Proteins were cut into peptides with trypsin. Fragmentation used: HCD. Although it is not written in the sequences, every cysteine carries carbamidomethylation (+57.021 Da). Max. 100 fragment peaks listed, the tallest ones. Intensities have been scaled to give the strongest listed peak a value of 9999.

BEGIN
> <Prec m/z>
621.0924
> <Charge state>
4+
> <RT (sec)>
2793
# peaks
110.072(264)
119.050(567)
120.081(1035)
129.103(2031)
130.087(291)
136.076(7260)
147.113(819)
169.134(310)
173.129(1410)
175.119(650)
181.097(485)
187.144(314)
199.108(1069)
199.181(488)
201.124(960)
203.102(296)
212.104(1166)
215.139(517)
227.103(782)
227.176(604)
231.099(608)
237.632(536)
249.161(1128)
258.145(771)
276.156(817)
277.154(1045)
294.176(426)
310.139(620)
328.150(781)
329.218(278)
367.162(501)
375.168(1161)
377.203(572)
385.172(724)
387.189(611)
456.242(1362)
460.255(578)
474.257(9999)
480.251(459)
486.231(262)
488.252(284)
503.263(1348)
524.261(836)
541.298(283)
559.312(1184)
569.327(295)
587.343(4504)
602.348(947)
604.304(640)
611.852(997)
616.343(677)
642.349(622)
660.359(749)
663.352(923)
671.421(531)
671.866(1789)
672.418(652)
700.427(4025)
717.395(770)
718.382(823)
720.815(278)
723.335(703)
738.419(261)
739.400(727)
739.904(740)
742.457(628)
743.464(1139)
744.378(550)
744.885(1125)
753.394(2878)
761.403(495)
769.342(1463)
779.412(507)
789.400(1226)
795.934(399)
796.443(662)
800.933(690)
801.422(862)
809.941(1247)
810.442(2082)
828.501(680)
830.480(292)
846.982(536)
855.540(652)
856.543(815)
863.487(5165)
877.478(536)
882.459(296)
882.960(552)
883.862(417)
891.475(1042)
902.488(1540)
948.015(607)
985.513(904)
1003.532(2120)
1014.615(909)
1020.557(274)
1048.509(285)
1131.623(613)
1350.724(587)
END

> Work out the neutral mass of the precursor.
The calculation (m/z − 1.00728) × 4 returns 2480.340 Da.

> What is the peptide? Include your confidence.
KSLTETELTKPNYLYLLPTEK (secure, 99%)

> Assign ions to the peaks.
y1 at 147.113; y2 at 276.156; y3 at 377.203; y4 at 474.257; y4^2 at 237.632; y5 at 587.343; y5^2 at 294.176; y6 at 700.427; y7 at 863.487; y11 at 1350.724; y14^2 at 846.982; y18^3 at 718.382; b3 at 329.218; b5 at 559.312; b6 at 660.359; b7 at 789.400; b8 at 902.488; b9 at 1003.532; b10 at 1131.623; b12^2 at 671.866; b13^2 at 753.394; b14^2 at 809.941; b15^2 at 891.475; b16^2 at 948.015; y1-18 at 129.103; y1-17 at 130.087; y2-18 at 258.145; y4-18 at 456.242; y5-18 at 569.327; b2-17 at 199.108; b5-18 at 541.298; b6-18 at 642.349; b9-18 at 985.513; b12-17^2 at 663.352; b13-17^2 at 744.885; b14-18^2 at 800.933; b14-17^2 at 801.422; b15-18^2 at 882.459; b15-17^2 at 882.960; a7 at 761.403; SL-28 internal at 173.129; LT-28 internal at 187.144; LL-28 internal at 199.181; SL internal at 201.124; TE-28 internal at 203.102; PN internal at 212.104; LT internal at 215.139; LL internal at 227.176; TE internal at 231.099; YL-28 internal at 249.161; YL internal at 277.154; PTE-18 internal at 310.139; PTE internal at 328.150; PNY internal at 375.168; PNYL internal at 488.252; KPNY internal at 503.263; imm. Y at 136.076; b14^2 isotope at 810.442

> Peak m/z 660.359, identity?
m/z 660.359 represents b6, namely the first 6 residues (KSLTET), charge 1+.